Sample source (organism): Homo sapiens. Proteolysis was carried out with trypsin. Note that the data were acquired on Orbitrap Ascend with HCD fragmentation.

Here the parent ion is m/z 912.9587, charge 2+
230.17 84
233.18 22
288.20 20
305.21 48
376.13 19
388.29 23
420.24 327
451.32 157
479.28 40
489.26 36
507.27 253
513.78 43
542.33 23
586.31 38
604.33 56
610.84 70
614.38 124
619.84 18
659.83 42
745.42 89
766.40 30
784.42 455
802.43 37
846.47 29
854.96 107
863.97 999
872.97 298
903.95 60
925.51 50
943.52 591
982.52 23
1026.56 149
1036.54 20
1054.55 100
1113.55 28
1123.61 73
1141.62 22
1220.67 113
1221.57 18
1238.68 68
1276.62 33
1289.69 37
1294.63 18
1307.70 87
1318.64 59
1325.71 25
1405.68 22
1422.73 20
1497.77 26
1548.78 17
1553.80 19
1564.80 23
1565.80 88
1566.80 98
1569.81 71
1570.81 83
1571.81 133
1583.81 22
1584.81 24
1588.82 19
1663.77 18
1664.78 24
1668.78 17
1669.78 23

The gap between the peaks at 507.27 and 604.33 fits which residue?
Spacing 97.06 -> proline (P), residue mass 97.05.

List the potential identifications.
(tmtpro)-DSPPT(ph)PTMYK(tmtpro)
Match confidence: 99%
Lower-ranked matches: n/a

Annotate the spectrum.
  305.21 cleaved tag
  376.13 PPT(ph) internal
  420.24 b1
  451.32 y1
  479.28 a2
  489.26 b2-H2O
  507.27 b2
  513.78 y6-H3PO4++
  586.31 b3-H2O
  604.33 b3
  610.84 y8-H3PO4++
  614.38 y2
  659.83 y8++
  745.42 y3
  784.42 b5-H3PO4
  846.47 y4
  863.97 prec-H3PO4++
  903.95 prec-H2O++
  925.51 y5-H2O
  943.52 y5
  982.52 b7-H3PO4
  1026.56 y6-H3PO4
  1113.55 b8-H3PO4
  1123.61 y7-H3PO4
  1220.67 y8-H3PO4
  1276.62 b9-H3PO4
  1307.70 y9-H3PO4
  1318.64 y8
  1405.68 y9

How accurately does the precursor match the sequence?
The m/z calculates to 912.9586, so the error is +0.1 ppm.

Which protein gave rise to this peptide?
Palmitoyltransferase ZDHHC5 (ZDHHC5, Q9C0B5), residues 344 to 353.